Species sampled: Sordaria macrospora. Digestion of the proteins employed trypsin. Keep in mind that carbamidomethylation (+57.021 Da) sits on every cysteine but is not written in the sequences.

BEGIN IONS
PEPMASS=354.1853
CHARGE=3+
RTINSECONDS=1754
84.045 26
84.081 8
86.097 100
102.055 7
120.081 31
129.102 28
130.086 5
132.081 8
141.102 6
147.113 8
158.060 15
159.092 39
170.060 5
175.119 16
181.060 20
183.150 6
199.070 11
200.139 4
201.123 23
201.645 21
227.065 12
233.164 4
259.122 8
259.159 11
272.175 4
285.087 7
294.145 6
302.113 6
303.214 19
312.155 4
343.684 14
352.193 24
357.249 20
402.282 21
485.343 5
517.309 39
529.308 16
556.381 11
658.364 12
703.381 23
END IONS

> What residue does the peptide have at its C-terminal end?
R, arginine.

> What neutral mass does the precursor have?
1059.534 Da, found by subtracting 1.00728 from the m/z and multiplying the difference by 3.

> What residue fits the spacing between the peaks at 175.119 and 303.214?
The spacing of 128.095 matches lysine (K), whose residue mass is 128.095.

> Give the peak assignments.
175.12 → y_1 +R
303.21 → y_2 +K
402.28 → y_3 +V
201.65 → y_3(2+)
517.31 → y_4 +D
259.16 → y_4(2+)
703.38 → y_5 +W
343.68 → y_5-NH3(2+)
227.07 → b_2-H2O
102.06 → a_1
302.11 → WD internal
84.05 → imm. E-H2O
84.08 → imm. K-NH3
86.10 → imm. L/I
159.09 → imm. W

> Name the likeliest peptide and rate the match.
EDIWDVKR
Match confidence: 0.99

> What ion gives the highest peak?
mz=86.097; ion=imm. L/I; description=the immonium ion of leucine or isoleucine